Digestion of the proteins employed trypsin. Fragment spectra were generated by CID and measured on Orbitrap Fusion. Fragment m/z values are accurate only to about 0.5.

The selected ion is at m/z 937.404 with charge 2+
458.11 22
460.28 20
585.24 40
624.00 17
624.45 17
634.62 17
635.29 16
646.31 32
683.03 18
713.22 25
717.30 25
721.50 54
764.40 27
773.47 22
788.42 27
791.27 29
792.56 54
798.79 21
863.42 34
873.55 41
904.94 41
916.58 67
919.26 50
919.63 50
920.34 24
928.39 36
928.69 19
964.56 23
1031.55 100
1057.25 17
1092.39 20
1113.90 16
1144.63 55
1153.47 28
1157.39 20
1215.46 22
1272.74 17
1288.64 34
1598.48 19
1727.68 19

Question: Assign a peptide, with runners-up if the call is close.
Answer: DFDQEM[+15.9949]QTAASSSALEK
Match confidence: 99%

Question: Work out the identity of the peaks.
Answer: 792.56 = y(8) | 721.50 = y(7) | 928.39 = prec-H2O^2 | 863.42 = y(9) | 1153.47 = b(10) | 764.40 = b(6)-H2O | 964.56 = y(10) | 460.28 = y(4) | 1092.39 = y(11) | 1598.48 = b(15) | 1727.68 = b(16) | 634.62 = y(6) | 635.29 = b(5)

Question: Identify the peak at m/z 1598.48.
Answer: m/z 1598.48 is labelled b(15), which refers to the first 15 residues (DFDQEMQTAASSSAL), charge 1+.